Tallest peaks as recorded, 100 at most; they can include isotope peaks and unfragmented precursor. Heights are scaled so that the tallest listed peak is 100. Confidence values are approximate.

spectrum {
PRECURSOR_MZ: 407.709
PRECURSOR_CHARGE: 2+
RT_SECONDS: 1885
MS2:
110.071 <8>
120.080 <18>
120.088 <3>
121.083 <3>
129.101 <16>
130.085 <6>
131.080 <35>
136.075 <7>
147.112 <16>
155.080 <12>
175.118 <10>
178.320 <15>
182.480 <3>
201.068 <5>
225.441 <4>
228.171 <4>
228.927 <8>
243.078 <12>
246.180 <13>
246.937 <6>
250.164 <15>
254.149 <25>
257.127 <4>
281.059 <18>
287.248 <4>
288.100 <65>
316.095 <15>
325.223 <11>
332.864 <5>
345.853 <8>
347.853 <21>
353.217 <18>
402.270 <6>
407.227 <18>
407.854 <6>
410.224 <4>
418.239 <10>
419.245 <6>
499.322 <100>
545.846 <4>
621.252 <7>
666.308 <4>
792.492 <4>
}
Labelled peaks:
147.112 y1 +K
246.180 y2 +V
402.270 y4 +GV
499.322 y5 +P
250.164 y5^2
316.095 b2 +SC[+125.0477]
129.101 y1-H2O
130.085 y1-NH3
228.171 y2-H2O
288.100 a2
155.080 int PG
254.149 int PGV
353.217 int PGVV
Proposed sequence: SC[+125.0477]PGVVK (high)
Chemical formula: C35H59N9O11S | Bonds covered: 4 of 6 | Neutral mass: 813.403 Da | Order not shown by the fragments: S1-C2, G4-V5

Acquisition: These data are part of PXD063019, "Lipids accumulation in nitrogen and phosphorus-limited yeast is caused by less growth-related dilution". The study covers Yarrowia lipolytica and Rhodotorula toruloides. The sample: strain: IFO0880; material: cells; method: label-free data-dependent acquisition, Orbitrap Fusion Lumos. Digestion enzyme: trypsin. Tandem mass spectra were obtained by HCD.